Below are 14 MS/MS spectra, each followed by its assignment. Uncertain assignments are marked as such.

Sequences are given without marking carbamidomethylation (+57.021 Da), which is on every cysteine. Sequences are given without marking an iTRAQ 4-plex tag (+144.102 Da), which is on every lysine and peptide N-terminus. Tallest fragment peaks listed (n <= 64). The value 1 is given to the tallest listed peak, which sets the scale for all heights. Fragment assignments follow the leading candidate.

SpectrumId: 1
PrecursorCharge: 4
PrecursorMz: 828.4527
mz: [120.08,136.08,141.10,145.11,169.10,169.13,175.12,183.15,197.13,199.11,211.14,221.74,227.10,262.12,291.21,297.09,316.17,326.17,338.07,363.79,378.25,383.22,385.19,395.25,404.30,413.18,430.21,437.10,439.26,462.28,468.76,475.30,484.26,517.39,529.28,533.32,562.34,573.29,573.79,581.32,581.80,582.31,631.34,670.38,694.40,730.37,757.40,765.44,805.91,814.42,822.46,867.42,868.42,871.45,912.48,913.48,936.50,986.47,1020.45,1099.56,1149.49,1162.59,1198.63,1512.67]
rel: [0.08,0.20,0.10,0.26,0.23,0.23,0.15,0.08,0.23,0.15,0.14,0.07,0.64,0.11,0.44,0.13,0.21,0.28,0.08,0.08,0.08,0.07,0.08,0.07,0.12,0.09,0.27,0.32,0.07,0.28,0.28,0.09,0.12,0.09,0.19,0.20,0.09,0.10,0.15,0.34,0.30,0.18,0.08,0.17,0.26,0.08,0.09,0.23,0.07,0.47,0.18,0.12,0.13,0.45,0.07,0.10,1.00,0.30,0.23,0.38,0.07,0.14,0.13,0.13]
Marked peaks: -
ID: unidentified

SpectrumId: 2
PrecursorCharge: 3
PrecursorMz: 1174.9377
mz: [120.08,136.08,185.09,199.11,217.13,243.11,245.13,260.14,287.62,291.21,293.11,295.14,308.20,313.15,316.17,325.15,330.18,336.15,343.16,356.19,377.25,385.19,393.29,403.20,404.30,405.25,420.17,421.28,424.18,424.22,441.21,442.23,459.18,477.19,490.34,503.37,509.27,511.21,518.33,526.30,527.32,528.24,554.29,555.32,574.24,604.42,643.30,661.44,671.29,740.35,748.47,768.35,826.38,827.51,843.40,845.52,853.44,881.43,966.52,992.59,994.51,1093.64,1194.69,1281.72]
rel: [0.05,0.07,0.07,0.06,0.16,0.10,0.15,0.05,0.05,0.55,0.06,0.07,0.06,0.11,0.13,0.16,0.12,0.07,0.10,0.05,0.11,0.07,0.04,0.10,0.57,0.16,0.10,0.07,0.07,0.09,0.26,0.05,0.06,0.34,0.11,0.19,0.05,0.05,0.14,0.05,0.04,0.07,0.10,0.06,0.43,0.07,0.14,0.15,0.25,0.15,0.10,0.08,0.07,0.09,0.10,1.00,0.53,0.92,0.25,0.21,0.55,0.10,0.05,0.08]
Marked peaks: -
ID: no peptide assigned

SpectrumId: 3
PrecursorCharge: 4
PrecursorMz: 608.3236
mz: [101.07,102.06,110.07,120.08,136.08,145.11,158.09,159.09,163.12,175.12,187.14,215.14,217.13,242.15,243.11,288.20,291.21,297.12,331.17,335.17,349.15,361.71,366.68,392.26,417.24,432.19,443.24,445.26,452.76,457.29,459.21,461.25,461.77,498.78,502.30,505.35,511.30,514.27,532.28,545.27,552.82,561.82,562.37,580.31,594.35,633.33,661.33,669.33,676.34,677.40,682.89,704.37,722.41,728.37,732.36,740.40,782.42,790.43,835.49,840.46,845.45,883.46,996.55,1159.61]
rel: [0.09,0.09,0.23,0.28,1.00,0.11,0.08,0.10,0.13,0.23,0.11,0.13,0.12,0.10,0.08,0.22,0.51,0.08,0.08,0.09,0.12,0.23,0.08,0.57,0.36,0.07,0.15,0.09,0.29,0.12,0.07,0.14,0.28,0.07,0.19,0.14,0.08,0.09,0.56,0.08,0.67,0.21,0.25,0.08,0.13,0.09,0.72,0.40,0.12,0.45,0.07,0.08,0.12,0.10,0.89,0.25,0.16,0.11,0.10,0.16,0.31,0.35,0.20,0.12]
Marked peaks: -
ID: no confident match

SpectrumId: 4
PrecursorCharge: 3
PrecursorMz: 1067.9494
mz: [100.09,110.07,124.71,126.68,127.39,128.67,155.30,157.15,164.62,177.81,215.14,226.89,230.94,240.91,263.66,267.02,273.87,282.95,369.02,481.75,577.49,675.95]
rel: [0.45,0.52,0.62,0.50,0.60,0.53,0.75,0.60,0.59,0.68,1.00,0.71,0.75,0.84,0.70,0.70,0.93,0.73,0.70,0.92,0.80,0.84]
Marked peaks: -
ID: unassigned

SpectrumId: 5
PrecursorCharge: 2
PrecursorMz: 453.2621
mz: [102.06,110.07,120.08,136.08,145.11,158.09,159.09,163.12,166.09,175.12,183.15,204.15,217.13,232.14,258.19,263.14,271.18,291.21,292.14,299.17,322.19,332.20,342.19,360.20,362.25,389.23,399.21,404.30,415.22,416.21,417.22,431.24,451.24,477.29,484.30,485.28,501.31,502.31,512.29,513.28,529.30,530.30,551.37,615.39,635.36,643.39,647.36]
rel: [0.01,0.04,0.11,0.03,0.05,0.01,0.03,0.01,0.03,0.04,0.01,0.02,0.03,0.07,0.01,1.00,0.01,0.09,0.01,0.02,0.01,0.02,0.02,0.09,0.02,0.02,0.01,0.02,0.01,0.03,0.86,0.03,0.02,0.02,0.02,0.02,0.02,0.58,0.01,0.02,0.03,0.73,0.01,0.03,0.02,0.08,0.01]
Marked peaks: -
ID: no peptide assigned

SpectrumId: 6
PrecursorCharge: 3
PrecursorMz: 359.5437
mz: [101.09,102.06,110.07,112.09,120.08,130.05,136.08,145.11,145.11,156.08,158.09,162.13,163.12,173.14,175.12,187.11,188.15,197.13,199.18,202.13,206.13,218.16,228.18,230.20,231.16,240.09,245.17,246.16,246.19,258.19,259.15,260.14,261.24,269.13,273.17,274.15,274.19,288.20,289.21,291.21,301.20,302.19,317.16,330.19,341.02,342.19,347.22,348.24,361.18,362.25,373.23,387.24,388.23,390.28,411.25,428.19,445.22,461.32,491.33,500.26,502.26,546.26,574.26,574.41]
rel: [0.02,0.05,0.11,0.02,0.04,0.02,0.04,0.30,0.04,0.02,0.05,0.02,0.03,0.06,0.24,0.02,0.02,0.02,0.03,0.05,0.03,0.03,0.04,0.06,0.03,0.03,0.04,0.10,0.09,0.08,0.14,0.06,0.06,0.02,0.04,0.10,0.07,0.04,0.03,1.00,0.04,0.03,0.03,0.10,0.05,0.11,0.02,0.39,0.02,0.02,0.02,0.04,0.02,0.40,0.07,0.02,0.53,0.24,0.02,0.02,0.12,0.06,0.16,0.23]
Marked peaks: -
ID: no peptide assigned

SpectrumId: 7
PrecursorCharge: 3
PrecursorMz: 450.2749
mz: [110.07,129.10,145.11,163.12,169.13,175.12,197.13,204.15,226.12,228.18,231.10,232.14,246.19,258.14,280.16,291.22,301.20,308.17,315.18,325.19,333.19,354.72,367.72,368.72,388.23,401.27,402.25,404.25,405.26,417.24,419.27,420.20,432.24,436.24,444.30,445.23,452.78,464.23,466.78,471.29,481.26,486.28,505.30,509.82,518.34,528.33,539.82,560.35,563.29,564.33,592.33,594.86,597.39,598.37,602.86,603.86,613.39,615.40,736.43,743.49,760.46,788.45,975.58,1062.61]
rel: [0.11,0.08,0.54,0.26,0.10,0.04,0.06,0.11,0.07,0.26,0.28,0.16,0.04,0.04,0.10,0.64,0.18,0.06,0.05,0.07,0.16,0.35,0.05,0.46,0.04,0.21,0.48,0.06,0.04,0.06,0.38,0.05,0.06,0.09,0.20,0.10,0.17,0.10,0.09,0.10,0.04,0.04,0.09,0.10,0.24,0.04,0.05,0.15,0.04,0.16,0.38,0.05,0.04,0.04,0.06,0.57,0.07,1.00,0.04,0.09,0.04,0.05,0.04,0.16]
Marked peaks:
291.22,y1+
615.40,y4+
444.30,y5++
509.82,y6++
367.72,b3++
597.39,y4-H2O+
598.37,y4-NH3+
325.19,internal VQP
145.11,intact tag
ID: WMKVQPK
Estimated probability: 25%
Competing matches: WMKVPQK, 25%; something unlisted, 50%
Two adjacent residues could be the other way round.

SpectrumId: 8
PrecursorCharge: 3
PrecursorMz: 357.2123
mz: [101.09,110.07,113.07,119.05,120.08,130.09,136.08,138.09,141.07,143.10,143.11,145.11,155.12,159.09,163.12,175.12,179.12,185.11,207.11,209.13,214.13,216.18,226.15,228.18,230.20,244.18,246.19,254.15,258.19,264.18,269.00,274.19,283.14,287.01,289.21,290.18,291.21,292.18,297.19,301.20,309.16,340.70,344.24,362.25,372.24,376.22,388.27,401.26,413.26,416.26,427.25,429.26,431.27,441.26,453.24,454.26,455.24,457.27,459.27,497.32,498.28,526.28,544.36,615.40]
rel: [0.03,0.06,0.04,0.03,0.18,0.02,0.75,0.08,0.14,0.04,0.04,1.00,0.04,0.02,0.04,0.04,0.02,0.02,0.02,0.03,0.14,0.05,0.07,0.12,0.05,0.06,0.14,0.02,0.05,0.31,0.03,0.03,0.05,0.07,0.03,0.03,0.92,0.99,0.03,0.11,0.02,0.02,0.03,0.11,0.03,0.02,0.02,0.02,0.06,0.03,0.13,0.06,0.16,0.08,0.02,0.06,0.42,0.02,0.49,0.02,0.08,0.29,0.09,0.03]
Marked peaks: -
ID: none found

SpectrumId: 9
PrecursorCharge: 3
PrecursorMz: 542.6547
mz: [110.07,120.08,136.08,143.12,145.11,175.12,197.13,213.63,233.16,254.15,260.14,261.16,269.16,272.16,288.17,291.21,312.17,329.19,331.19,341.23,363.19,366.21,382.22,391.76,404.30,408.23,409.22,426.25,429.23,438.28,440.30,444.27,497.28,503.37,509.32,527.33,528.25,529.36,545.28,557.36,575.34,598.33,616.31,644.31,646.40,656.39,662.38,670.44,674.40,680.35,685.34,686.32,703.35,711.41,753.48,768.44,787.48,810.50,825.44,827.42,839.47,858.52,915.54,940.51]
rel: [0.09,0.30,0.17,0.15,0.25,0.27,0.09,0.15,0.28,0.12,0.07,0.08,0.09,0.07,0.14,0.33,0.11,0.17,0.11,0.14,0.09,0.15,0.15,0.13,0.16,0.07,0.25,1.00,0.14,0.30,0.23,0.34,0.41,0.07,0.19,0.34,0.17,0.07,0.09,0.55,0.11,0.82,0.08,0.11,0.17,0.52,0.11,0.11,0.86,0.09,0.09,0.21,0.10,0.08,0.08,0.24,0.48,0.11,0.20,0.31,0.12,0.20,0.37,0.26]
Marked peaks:
175.12,y1+
329.19,y3+
426.25,y4+
213.63,y4++
497.28,y5+
598.33,y6+
711.41,y7+
768.44,y8+
839.47,y9+
341.23,b2+
440.30,b3+
527.33,b4+
674.40,b5+
787.48,b6+
858.52,b7+
915.54,b8+
312.17,y3-NH3+
408.23,y4-H2O+
409.22,y4-NH3+
509.32,b4-H2O+
656.39,b5-H2O+
646.40,a5+
233.16,internal FI-CO
254.15,internal GIT-H2O
261.16,internal FI
272.16,internal GIT
120.08,imm(F)
145.11,intact tag
ID: PVVSFIAGITAPPGR
Estimated probability: 90%
Elemental formula: C73[13C]3H124N19[15N]O19; Matched intensity: 60%; Order not fixed by the main ion series: P1-V2, P13-G14

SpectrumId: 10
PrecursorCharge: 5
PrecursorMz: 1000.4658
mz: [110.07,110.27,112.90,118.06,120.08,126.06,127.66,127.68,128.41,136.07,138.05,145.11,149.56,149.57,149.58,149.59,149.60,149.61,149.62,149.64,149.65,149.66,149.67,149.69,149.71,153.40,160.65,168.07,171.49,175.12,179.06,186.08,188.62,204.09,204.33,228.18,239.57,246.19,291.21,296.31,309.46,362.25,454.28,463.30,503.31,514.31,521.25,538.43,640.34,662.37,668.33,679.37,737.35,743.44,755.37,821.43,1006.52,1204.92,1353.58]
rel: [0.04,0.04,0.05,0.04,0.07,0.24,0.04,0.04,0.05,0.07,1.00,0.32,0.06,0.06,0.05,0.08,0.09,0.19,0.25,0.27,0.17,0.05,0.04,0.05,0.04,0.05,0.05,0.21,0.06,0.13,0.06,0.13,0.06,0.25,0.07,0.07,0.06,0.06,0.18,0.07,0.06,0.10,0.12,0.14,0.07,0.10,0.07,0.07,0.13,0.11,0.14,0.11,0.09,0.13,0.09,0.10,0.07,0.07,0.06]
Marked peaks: -
ID: unassigned

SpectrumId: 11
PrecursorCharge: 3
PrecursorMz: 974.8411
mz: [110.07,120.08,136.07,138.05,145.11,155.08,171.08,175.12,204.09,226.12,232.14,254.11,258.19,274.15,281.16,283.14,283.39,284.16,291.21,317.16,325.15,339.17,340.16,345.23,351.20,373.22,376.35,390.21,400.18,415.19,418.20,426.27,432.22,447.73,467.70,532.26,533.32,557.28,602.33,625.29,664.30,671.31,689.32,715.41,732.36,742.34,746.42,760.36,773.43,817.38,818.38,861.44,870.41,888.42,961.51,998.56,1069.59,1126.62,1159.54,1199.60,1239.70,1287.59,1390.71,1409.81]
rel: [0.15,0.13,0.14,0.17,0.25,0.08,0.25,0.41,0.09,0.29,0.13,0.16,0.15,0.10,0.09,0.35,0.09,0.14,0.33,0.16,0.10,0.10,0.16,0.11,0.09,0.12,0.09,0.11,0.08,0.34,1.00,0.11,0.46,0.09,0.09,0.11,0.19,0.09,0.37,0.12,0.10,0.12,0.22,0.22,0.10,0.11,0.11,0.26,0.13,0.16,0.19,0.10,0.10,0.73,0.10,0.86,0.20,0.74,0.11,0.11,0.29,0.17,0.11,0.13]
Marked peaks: -
ID: unassigned

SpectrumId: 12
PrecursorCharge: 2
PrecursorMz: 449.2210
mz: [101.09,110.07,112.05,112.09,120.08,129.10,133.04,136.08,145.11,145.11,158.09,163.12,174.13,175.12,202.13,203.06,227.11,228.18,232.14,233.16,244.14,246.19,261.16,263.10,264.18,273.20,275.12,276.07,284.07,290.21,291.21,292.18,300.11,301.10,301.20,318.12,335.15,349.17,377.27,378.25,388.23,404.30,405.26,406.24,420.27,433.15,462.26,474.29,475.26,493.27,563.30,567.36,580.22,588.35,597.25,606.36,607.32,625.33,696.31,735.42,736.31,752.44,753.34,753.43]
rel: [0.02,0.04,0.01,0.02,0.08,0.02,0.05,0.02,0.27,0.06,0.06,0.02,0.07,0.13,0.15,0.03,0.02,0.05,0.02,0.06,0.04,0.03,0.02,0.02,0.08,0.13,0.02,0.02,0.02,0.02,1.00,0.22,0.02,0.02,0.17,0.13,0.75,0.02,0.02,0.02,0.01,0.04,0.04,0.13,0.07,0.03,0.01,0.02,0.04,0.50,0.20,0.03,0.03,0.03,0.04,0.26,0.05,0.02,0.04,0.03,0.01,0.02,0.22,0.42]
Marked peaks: -
ID: no peptide assigned

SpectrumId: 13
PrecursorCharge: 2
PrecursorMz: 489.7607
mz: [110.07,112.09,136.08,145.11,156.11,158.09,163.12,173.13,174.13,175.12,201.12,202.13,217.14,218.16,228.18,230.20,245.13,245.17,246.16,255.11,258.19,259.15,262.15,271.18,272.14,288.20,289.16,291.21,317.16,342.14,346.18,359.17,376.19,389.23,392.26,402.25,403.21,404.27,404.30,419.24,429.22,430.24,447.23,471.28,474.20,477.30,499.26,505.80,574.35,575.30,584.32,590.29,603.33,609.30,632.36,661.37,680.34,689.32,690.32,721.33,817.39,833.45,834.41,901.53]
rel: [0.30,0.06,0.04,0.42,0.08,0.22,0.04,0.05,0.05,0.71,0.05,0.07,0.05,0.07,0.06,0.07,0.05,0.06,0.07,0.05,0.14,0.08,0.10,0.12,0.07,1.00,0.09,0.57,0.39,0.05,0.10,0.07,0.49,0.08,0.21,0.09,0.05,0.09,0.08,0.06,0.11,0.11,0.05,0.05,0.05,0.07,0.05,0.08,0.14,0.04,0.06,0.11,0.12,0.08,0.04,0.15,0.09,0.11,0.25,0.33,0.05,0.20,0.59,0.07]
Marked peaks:
175.12,y1+
289.16,y2+
376.19,y3+
590.29,y5+
721.33,y6+
258.19,b1+
389.23,b2+
603.33,b4+
158.09,y1-NH3+
272.14,y2-NH3+
359.17,y3-NH3+
474.20,y4-NH3+
230.20,a1+
112.09,imm(R-NH3)
145.11,intact tag
ID: LMVDSNR
Estimated probability: 65%
Competing matches: something unlisted, 35%

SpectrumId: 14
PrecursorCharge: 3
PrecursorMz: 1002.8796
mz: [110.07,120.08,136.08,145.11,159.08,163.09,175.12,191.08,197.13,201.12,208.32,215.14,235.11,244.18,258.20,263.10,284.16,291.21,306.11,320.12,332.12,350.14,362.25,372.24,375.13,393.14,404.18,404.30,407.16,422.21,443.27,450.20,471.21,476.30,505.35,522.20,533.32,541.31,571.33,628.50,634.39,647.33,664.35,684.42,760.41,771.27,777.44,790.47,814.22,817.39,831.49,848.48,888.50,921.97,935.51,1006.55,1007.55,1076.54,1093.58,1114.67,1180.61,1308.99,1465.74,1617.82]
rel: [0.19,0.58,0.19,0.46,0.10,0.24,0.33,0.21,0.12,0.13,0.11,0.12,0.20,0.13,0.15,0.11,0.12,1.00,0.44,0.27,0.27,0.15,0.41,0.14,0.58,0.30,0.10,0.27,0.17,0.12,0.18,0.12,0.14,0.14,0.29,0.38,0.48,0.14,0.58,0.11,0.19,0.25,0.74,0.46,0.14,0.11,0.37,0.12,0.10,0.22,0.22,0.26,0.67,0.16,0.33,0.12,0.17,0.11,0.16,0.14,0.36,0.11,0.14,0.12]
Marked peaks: -
ID: unassigned

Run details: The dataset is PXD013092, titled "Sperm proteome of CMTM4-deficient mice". Material from Mus musculus was analysed. Conditions of this sample: material: sperm; itraq mix: Cmtm4 knockout and wild type. Peptides were generated by digestion with trypsin. The peptides were measured on Q Exactive.